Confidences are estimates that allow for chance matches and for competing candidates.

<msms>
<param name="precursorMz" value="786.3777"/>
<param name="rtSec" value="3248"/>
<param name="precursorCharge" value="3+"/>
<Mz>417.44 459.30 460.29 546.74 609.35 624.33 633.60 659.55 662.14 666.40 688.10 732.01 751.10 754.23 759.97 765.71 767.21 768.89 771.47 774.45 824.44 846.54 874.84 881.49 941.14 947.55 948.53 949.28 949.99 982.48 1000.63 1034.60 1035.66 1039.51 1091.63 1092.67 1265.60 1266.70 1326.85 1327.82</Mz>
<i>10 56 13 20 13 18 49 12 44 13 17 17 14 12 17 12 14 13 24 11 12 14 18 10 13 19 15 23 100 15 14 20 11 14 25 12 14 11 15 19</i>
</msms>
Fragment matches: nothing assigned
Peptide candidates: not identified
Neutral mass: 2356.111 Da

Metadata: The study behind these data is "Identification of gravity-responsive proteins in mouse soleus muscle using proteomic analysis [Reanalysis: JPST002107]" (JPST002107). Sample source (organism): Mus musculus. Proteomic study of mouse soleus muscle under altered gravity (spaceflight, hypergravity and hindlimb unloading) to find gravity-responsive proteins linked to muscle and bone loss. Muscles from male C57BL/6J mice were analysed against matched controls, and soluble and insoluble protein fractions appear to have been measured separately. Digestion of the proteins employed trypsin. Fragmentation by CID; spectra measured on LTQ Orbitrap Elite. MS2 resolution: low (0.5 m/z tolerance).